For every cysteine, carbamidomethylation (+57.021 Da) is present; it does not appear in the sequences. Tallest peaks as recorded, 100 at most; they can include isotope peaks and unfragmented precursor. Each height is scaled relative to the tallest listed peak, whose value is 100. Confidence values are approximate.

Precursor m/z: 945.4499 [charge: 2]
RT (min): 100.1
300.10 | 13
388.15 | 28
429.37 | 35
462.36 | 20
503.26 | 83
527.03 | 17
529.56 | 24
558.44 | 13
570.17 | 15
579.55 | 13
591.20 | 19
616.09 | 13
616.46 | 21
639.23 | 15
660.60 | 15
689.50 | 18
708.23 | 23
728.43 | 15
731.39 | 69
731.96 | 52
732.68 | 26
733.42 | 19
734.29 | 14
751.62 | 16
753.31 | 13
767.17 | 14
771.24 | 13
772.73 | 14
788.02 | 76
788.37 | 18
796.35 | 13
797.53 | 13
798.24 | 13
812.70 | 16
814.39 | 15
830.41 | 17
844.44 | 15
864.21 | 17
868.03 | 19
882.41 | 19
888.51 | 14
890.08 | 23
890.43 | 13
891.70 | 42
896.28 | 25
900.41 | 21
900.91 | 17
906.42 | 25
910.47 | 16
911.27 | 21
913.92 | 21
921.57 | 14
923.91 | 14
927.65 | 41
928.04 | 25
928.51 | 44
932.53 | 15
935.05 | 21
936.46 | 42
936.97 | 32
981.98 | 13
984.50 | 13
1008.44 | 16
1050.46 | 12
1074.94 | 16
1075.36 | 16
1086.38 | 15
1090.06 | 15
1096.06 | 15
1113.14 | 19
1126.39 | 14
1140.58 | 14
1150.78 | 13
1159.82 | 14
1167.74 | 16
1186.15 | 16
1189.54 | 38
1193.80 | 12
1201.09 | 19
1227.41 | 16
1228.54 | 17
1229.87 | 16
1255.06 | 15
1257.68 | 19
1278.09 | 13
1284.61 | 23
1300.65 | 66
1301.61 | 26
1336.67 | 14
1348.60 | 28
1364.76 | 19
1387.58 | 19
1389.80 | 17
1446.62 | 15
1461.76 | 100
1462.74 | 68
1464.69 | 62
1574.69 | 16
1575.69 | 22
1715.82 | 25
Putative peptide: WELPYDNQEVIDNVR
Posterior probability: 0.99
Elemental formula: C84H124N22O28; Theoretical neutral mass: 1888.8955 Da; Bonds covered: 9 of 14; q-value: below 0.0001; From protein: Fibronectin type-III domain-containing protein (AB1Y20_019659, A0AB34JV90); Position in protein: 2914-2928; Order taken from the database: W1-E2, D6-Q8, E9-V10, N13-V14
Assignments: 388.15 is y3+, 429.37 is b3+, 503.26 is y4+, 616.46 is y5+, 689.50 is b5+, 731.39 is y12++, 788.02 is y13++, 844.44 is y7+, 900.41 is b7-H2O+, 936.46 is prec-H2O++, 1364.76 is y11+, 1461.76 is y12+, 1462.74 is y12+ iso1, 1574.69 is y13+, 1715.82 is b14+

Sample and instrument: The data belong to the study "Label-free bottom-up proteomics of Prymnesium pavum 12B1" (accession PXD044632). The sample originates from Prymnesium parvum. Protein cleavage by trypsin. Measured on Orbitrap Fusion (CID). The fragment scans are low resolution (about ±0.5 m/z).